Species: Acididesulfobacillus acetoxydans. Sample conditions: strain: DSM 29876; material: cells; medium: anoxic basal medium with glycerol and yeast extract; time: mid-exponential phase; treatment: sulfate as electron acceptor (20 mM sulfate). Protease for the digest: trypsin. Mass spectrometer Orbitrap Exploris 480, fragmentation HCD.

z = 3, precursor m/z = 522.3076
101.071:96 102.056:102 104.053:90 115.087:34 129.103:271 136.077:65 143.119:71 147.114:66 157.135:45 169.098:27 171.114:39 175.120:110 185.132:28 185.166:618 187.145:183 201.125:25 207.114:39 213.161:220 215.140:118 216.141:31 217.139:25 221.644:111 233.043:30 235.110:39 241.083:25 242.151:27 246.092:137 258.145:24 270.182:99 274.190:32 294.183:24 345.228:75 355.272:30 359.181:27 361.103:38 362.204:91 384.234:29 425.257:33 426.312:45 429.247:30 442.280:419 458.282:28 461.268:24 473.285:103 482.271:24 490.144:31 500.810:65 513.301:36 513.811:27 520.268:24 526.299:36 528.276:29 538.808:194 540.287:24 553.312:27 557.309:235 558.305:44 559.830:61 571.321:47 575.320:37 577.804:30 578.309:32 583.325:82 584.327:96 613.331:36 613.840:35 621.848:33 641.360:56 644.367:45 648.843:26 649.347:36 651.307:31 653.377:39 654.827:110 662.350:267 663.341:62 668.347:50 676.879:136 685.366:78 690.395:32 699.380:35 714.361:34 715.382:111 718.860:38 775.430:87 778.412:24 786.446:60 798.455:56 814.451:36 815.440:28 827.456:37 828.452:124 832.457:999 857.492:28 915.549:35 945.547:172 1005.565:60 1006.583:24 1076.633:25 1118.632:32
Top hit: VLAYLDTVEKAKSK
Confidence: 90%
Modifications: none
Molecular formula: C71H121N17O22
Calculated mass: 1563.8872 Da
Precursor error: +8.8 ppm
Bond coverage: 5 of 13
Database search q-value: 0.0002
From protein: MarR-type HTH domain (DEACI_0670, A0A8S0WW30)
Position in protein: 14-27
Species: Acididesulfobacillus acetoxydans
Observed mass: 1563.901 Da
Stretches of unproven order: V1-L2, D6-S13
Fragment ions: 102.056 -> immonium E, 129.103 -> y1-18, 136.077 -> immonium Y, 147.114 -> y1, 185.166 -> a2, 213.161 -> b2, 558.305 -> b10-17^2+, 559.830 -> y10^2+, 641.360 -> y11^2+, 676.879 -> y12^2+, 1005.565 -> y9
Likely interfering peptide: TILMGPPGAGK (2+), giving 215.140 -> b2, 429.247 -> y5, 526.299 -> y6, 583.325 -> y7, 714.361 -> y8